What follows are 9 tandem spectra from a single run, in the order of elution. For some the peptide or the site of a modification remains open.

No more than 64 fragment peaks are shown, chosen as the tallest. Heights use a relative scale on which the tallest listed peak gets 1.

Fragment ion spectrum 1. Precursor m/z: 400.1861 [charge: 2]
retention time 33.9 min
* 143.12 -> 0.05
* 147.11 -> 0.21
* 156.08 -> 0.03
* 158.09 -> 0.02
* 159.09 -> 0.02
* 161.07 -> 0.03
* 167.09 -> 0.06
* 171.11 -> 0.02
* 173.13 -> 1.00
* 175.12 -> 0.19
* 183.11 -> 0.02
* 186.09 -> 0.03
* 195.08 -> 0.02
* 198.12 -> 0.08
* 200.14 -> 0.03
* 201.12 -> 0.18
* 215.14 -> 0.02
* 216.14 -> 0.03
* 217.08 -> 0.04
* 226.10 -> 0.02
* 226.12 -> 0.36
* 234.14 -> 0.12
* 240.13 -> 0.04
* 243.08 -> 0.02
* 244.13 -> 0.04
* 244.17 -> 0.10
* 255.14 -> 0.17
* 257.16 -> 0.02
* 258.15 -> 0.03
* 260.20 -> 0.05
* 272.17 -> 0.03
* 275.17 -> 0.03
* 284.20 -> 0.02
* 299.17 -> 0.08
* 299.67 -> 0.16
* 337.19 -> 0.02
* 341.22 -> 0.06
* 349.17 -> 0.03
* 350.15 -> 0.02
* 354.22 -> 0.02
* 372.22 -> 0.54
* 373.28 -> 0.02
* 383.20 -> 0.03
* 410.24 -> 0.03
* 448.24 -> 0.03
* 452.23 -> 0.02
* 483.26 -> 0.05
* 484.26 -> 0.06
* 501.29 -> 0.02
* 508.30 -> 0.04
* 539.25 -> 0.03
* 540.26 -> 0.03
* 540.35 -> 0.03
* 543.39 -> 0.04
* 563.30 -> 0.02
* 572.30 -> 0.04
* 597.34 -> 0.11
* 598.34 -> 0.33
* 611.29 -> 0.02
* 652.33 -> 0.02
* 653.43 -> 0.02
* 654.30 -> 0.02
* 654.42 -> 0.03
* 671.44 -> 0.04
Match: M[Oxidation]GFVDSK
Posterior probability: 90%
Competing matches: none close
Peak labels: 147.11 y1, 234.14 y2, 349.17 y3, 448.24 y4, 652.33 y6, 216.14 y2-H2O

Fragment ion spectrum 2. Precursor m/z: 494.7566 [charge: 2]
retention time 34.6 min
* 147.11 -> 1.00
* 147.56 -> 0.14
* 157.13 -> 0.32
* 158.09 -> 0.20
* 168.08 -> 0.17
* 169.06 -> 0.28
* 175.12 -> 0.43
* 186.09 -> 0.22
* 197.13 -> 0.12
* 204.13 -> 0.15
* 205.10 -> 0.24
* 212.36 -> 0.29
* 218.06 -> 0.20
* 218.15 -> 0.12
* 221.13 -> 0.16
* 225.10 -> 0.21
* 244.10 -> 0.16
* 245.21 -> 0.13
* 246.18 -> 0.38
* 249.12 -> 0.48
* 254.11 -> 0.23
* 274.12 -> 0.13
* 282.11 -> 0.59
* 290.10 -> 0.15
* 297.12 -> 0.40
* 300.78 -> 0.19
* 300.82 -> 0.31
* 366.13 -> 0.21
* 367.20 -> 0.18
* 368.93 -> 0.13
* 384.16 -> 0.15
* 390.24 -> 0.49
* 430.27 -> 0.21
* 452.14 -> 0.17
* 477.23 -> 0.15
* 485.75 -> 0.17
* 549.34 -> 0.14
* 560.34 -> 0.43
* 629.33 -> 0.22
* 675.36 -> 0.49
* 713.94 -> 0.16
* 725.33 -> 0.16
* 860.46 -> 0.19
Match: QGQDGLSGVK
Posterior probability: 99%
Competing matches: none close
Peak labels: 147.11 y1, 246.18 y2, 390.24 y4, 560.34 y6, 675.36 y7, 860.46 y9, 186.09 b2, 168.08 b2-H2O, 169.06 b2-NH3, 297.12 b3-NH3, 725.33 b8-H2O, 158.09 a2, 485.75 prec-H2O²⁺, 244.10 internal QD

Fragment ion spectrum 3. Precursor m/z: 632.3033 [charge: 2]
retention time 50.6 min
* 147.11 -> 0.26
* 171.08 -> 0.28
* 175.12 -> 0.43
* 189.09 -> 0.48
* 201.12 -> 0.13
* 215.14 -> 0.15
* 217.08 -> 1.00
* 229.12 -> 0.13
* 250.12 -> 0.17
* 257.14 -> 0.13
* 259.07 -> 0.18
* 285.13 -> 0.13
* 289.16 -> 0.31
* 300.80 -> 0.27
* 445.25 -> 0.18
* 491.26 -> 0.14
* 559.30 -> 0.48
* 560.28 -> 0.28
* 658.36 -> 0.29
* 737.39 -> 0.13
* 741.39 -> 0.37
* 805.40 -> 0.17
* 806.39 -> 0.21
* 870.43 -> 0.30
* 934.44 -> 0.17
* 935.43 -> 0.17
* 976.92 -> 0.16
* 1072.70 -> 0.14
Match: SELEM[Oxidation]VNGNVR
Posterior probability: 99%
Competing matches: none close
Peak labels: 175.12 y1, 445.25 y4, 559.30 y5, 658.36 y6, 805.40 y7, 934.44 y8, 217.08 b2, 741.39 y7-CH4SO, 189.09 a2

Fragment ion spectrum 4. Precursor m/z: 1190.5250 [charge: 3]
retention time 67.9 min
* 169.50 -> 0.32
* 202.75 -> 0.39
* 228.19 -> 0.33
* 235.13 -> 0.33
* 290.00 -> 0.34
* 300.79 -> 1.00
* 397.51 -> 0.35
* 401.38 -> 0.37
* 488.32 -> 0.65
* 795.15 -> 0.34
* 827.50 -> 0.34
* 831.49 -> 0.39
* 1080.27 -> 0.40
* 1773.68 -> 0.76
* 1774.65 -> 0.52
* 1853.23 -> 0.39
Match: SDTAAGGEC[Carbamidomethyl]AGHDSLSQEPPGC[Carbamidomethyl]SNQRPAEDLTVR
Posterior probability: 60%
Competing matches: none close
Peak labels: 488.32 y4, 1773.68 b18

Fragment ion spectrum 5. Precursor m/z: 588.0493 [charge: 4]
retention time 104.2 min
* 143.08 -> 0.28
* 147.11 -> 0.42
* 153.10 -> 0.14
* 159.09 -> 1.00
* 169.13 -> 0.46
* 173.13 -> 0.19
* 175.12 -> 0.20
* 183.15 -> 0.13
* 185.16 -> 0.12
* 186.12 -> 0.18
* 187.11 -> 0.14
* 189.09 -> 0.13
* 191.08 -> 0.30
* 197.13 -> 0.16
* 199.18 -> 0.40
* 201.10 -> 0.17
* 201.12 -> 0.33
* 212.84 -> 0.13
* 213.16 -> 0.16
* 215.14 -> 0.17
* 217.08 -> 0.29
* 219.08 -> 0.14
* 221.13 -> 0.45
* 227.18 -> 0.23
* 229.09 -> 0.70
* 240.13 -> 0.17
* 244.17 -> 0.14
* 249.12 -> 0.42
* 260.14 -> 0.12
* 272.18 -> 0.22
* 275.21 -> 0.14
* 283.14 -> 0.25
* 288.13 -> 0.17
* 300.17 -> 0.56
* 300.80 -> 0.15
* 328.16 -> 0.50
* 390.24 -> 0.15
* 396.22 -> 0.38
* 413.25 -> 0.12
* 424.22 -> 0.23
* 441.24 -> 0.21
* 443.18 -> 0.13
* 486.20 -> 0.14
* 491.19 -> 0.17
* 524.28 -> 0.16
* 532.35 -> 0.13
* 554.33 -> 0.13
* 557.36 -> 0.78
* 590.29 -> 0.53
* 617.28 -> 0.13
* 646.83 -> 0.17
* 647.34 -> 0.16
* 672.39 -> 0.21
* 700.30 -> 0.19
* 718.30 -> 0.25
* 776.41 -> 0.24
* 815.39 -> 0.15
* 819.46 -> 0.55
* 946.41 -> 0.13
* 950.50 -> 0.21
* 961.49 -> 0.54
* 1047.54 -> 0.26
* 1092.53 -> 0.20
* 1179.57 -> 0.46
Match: GGNVLITDTWISMGQEDEKKK
Posterior probability: 99%
Competing matches: none close
Peak labels: 147.11 y1, 275.21 y2, 532.35 y4, 776.41 y6, 961.49 y8, 1092.53 y9, 1179.57 y10, 590.29 y10²⁺, 646.83 y11²⁺, 229.09 b3, 328.16 b4, 441.24 b5, 554.33 b6, 424.22 b5-NH3, 300.17 a4, 413.25 a5, 159.09 Imm-W

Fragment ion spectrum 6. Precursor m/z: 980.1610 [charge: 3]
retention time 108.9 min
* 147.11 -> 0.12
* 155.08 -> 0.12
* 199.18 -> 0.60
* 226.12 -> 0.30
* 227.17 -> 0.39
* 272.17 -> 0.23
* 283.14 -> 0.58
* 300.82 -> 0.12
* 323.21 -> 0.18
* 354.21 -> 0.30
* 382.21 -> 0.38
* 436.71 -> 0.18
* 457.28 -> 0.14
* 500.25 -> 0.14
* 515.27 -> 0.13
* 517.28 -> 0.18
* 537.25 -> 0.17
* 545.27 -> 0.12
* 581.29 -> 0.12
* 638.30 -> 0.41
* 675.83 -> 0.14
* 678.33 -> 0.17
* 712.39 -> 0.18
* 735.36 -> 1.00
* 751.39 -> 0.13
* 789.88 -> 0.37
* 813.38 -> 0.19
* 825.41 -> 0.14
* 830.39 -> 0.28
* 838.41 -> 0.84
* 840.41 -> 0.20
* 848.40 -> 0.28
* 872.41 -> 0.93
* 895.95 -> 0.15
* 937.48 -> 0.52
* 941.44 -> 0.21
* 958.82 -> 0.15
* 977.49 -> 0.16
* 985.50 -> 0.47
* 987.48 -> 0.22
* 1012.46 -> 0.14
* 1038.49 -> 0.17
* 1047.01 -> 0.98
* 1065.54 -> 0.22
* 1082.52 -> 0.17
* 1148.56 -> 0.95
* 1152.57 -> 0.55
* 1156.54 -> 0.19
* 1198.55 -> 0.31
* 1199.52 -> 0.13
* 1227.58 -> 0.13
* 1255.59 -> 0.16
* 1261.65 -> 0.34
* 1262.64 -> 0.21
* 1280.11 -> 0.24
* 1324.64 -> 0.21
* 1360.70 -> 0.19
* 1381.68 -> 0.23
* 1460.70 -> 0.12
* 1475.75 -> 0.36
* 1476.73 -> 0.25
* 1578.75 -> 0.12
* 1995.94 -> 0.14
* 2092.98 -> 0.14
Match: ILEEGM[Oxidation]AARPEHIDVIYLHGYGWPR
Posterior probability: 99%
Competing matches: none close
Peak labels: 272.17 y2, 515.27 y4, 678.33 y5, 735.36 y6, 872.41 y7, 436.71 y7²⁺, 985.50 y8, 1148.56 y9, 1261.65 y10, 1360.70 y11, 1475.75 y12, 227.17 b2, 987.48 b9, 675.83 b12²⁺, 1578.75 b14, 789.88 b14²⁺, 895.95 b16²⁺, 977.49 b17²⁺, 813.38 b8-H2O, 199.18 a2, 958.82 prec-CH4SO³⁺
Likely also present: GPQVYTMAPPKEEMTQSQVSITC[Carbamidomethyl]MVK (3+, m/z 980.80): 147.11 y1, 155.08 b2, 283.14 b3, 382.21 b4, 537.25 y4, 545.27 b5, 638.30 y5, 838.41 y7, 848.40 b8, 937.48 y8, 1065.54 y9, 1152.57 y10, 1381.68 y12, 1995.94 y17

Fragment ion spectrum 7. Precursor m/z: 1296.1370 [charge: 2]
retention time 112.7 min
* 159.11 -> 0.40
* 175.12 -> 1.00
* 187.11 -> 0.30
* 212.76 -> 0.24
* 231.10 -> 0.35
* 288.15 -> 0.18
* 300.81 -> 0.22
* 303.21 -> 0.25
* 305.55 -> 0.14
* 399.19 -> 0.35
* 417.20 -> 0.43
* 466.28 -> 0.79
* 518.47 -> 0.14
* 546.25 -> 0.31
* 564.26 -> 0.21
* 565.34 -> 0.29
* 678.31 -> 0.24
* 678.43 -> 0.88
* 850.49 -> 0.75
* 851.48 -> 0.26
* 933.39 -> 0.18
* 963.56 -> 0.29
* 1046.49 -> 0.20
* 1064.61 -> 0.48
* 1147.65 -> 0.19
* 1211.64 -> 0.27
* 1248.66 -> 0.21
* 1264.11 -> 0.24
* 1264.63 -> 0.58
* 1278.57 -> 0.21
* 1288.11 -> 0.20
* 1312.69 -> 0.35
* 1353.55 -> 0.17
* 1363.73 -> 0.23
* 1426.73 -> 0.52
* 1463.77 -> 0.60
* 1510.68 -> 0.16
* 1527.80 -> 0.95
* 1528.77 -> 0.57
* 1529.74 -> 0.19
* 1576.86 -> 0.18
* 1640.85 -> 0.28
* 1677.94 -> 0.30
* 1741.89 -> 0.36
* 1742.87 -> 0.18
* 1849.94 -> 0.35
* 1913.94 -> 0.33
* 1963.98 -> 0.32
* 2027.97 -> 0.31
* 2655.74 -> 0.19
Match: SVTEFNGDTITNTM[Oxidation]TLGDIVYKR
Posterior probability: 99%
Competing matches: none close
Peak labels: 175.12 y1, 303.21 y2, 466.28 y3, 565.34 y4, 678.43 y5, 850.49 y7, 963.56 y8, 1064.61 y9, 1211.64 y10, 1312.69 y11, 1426.73 y12, 1527.80 y13, 1640.85 y14, 1741.89 y15, 1913.94 y17, 2027.97 y18, 187.11 b2, 288.15 b3, 417.20 b4, 564.26 b5, 678.31 b6, 1147.65 y10-CH4SO, 1463.77 y13-CH4SO, 1576.86 y14-CH4SO, 399.19 b4-H2O, 546.25 b5-H2O, 933.39 b9-H2O, 1046.49 b10-H2O, 159.11 a2, 231.10 internal TE

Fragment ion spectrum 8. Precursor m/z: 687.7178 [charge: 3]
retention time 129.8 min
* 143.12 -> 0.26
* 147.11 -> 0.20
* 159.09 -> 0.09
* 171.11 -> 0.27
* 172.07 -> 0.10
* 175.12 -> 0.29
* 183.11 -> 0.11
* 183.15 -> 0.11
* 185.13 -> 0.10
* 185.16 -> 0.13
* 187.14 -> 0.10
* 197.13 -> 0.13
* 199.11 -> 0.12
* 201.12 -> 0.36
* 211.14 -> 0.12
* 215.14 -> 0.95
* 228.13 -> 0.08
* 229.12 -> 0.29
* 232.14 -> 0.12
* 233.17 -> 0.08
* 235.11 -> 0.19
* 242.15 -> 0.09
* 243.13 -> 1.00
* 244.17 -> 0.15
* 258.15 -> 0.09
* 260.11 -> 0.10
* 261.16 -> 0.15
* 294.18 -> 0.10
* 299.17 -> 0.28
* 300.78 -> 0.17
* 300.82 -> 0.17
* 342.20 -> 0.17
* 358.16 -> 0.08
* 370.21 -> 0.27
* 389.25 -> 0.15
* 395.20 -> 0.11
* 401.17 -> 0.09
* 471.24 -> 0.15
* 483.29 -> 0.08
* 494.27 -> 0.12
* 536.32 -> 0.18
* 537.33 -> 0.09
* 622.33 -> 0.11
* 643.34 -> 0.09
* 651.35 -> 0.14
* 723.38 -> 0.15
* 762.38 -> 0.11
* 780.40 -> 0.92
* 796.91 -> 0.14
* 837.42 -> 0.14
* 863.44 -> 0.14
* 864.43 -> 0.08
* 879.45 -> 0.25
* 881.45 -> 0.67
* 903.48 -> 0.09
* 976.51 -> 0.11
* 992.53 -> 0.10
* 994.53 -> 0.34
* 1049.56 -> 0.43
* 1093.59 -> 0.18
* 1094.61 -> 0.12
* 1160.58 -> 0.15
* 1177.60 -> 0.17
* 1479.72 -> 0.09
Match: GLQALSSPTLVLTGTQVYGR
Posterior probability: 99%
Competing matches: none close
Peak labels: 175.12 y1, 232.14 y2, 395.20 y3, 494.27 y4, 622.33 y5, 723.38 y6, 780.40 y7, 881.45 y8, 994.53 y9, 1093.59 y10, 171.11 b2, 299.17 b3, 370.21 b4, 483.29 b5, 762.38 y7-H2O, 863.44 y8-H2O, 864.43 y8-NH3, 976.51 y9-H2O, 143.12 a2
Likely also present: LEVELGNMQGLVEDFKNK (3+, m/z 688.35): 147.11 y1, 243.13 b2, 261.16 y2, 342.20 b3, 389.25 y3, 471.24 b4, 536.32 y4, 1049.56 y9, 1479.72 y13

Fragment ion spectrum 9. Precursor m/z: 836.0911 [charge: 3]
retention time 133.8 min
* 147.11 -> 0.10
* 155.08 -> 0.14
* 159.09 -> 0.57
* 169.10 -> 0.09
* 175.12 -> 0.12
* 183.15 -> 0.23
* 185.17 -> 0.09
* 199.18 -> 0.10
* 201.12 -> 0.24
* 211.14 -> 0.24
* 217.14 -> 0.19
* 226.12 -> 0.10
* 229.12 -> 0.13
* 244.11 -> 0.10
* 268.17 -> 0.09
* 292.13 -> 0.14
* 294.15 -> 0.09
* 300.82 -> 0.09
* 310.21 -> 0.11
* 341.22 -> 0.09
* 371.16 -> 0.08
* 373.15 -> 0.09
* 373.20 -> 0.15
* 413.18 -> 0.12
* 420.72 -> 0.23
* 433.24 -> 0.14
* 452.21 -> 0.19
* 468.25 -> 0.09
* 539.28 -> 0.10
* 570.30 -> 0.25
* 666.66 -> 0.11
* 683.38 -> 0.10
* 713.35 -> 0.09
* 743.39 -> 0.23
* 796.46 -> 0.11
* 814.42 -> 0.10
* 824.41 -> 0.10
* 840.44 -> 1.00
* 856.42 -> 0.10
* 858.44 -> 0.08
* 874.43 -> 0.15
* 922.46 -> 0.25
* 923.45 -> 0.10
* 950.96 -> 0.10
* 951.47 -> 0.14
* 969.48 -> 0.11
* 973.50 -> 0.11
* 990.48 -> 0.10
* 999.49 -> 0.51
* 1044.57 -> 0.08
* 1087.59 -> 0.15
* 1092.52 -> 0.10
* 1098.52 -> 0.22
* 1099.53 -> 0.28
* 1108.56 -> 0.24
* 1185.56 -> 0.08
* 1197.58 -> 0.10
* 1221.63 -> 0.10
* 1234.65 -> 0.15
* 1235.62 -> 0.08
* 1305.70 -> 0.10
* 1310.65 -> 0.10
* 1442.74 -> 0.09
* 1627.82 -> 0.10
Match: MLQWKPWEPLVEEPPANQWK
Posterior probability: 90%
Competing matches: none close
Peak labels: 147.11 y1, 743.39 y6, 840.44 y7, 420.72 y7²⁺, 969.48 y8, 1098.52 y9, 1197.58 y10, 1310.65 y11, 373.20 b3, 1099.53 b8, 951.47 y8-H2O, 922.46 b15-NH3²⁺, 217.14 a2, 310.21 internal PLV, 413.18 internal PWE, 159.09 Imm-W

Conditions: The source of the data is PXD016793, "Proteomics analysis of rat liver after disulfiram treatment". The sample originates from Rattus norvegicus. Recorded for this sample: strain: Sprague-Dawley; material: liver; treatment: none (standard diet alone); dose: 0 mg/kg body weight; medium: standard diet; time: 12 weeks. The digesting enzyme was trypsin. MS/MS on Q Exactive, fragmentation by HCD.